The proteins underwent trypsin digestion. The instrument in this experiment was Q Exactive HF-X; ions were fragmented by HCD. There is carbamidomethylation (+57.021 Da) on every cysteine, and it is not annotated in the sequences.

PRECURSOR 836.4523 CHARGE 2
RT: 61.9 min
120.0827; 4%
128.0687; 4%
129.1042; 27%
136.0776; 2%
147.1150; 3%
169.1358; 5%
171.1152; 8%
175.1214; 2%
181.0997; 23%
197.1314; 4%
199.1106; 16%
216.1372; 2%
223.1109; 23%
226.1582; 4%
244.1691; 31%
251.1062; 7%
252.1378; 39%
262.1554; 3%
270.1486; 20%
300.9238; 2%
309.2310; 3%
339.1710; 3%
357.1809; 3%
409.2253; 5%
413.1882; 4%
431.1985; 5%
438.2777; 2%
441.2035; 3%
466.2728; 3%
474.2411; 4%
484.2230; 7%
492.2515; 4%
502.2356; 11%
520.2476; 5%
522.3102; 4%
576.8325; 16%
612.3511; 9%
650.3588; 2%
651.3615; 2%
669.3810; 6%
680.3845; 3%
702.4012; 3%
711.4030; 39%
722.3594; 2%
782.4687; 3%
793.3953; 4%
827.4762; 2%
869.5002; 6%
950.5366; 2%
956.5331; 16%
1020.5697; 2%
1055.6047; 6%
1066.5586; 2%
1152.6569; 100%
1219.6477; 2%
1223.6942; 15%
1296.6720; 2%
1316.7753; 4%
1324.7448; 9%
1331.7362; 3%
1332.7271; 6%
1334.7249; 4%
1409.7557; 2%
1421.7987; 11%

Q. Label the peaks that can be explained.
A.
120.0827 imm F
136.0776 imm Y
169.1358 internal PV-28
171.1152 internal PT-28
175.1214 y1
181.0997 internal PT-18
197.1314 internal PV
199.1106 internal PT
223.1109 a2
251.1062 b2
252.1378 internal PTA-18
262.1554 y2
270.1486 internal PTA
409.2253 y3
431.1985 b4-18
466.2728 internal PTAPV
492.2515 a5
502.2356 b5-18
520.2476 b5
522.3102 y4
576.8325 y10^2+
612.3511 y11^2+
669.3810 y5
702.4012 y13-18^2+
711.4030 y13^2+
782.4687 y6
869.5002 y7
956.5331 y8
1055.6047 y9
1152.6569 y10
1223.6942 y11
1324.7448 y12
1421.7987 y13

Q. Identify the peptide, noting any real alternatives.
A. SYPTAPVSSLFLFSR
Confidence: high, 99%
Close rivals: -

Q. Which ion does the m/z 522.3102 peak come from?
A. m/z: 522.3102 | Ion: y4 | Description: the last 4 residues (LFSR), charge 1+

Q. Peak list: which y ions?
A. y1, y2, y3, y4, y5, y6, y7, y8, y9, y10, y11, y12 and y13.

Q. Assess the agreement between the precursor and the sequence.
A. Using the theoretical m/z of 836.4407, one obtains an error of +13.9 ppm.